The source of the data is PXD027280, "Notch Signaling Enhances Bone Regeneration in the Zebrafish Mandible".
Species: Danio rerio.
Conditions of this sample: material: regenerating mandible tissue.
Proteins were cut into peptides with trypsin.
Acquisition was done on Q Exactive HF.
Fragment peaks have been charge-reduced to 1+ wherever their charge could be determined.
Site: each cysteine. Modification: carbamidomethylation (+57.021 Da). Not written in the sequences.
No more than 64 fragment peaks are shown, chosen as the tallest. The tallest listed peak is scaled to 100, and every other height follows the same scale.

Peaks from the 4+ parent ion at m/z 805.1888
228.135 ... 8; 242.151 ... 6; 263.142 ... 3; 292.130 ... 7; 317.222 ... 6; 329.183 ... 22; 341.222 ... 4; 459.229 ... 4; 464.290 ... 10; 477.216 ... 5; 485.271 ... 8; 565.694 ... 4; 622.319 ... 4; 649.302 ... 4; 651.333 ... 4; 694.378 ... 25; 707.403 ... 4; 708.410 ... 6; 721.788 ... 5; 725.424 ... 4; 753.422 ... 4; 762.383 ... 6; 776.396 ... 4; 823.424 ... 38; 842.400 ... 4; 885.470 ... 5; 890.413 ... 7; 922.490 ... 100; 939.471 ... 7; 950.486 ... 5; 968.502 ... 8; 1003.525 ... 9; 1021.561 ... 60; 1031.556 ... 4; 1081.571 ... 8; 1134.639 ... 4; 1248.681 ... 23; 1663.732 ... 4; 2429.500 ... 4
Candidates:
1) TNLPVTVGEGLIQVYQSGINIVVETEFGLK - 0.90
Molecular formula: C146H237N35O46
Monoisotopic mass: 3216.7282 Da
Share of listed intensity explained: 79%
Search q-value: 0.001
Source protein: IgGFc-binding protein (si:dkey-65b12.6, A0A8M6YYG1)
Taxon: Danio rerio
Measured neutral mass: 3216.726 Da
Annotated peaks:
* 922.49 = y8
* 1021.56 = y9
* 823.42 = y7
* 694.38 = y6
* 1248.68 = y11
* 329.18 = b3
* 464.29 = y4
* 1003.53 = y18-H2O²⁺
* 968.50 = b10
* 228.14 = internal-NL
* 292.13 = internal-YQ
* 242.15 = internal-IQ
* 317.22 = y3
* 950.49 = b10-H2O
* 707.40 = b7-H2O
* 753.42 = y14²⁺
* 1134.64 = y10
* 725.42 = b7
* 341.22 = internal-IQV
* 263.14 = internal-VY